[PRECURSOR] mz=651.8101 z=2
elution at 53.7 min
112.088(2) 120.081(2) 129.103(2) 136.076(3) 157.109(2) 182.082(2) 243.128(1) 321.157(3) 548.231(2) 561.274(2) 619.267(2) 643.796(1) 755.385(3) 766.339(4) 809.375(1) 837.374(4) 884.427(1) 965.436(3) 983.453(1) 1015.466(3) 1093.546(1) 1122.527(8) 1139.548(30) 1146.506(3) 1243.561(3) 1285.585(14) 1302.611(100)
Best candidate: RMMEAFAQRY - confident
Bond coverage: 9 of 9; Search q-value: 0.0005; Neutral mass: 1301.606 Da; Stretches of unproven order: none
Matched peaks:
y1 182.082
y6 755.385
y7 884.427
y8 1015.466
y9 1146.506
b4 548.231
b5 619.267
b6 766.339
b7 837.374
b8 965.436
b9++ 561.274
y2-NH3 321.157
a7 809.375
precursor 1302.611
immonium R-NH3 112.088
immonium F 120.081
immonium Y 136.076

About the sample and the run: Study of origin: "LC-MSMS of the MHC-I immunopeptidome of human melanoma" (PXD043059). Sample species: Homo sapiens. Sample details: extract: MHC class I immunoprecipitated peptides. The peptides were measured without protease digestion. The data come from orbitrap.